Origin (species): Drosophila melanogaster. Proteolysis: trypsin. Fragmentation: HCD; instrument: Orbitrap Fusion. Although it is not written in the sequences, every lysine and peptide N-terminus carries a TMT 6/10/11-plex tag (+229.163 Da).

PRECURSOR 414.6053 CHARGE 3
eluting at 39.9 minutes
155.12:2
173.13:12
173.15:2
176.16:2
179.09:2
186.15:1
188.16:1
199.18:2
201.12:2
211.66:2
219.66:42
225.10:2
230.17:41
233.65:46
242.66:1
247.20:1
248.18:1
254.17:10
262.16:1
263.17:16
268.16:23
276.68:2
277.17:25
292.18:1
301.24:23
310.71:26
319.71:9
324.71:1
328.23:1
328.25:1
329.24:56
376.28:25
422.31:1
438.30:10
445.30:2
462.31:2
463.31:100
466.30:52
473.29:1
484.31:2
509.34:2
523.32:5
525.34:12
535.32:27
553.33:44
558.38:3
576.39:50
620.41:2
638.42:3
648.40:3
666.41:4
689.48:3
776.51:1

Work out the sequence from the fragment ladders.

Precursor m/z = 414.6053, charge = 3+, neutral mass = 1240.794 Da.

y series read C-terminus first; origin at water plus a proton (19.018):
y1 376.28: +357.26 = K(+229.16)
y2 463.31: +87.03 = S
y3 576.39: +113.08 = L/I
y4 689.48: +113.09 = L/I
y5 776.51: +87.03 = S
Difference between MH+ and the last y ion: 465.29 = a gap that fits H + V, after taking off the terminal +229.16 (order open)

b series, read from the N-terminus, starting from a proton (1.007):
b1 329.24: +328.23 = V with the terminal +229.16
b2 466.30: +137.06 = H
b3 553.33: +87.03 = S
b4 666.41: +113.08 = L/I
MH+ - H2O - last b ion: 557.38 = unidentified residues

VHSIISK matches; calculated mass 1240.791 Da. Caveat: nothing in these steps tells L from I.

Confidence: confident
Ions assigned: 173.13 internal SI-CO; 201.12 internal SI; 225.10 internal HS; 230.17 tag ion; 233.65 b2^2; 268.16 b3-H2O^2; 277.17 b3^2; 301.24 a1; 324.71 b4-H2O^2; 329.24 b1; 376.28 y1; 438.30 a2; 445.30 y2-H2O; 463.31 y2; 466.30 b2; 525.34 a3; 535.32 b3-H2O; 553.33 b3; 558.38 y3-H2O; 576.39 y3; 638.42 a4; 648.40 b4-H2O; 666.41 b4; 689.48 y4; 776.51 y5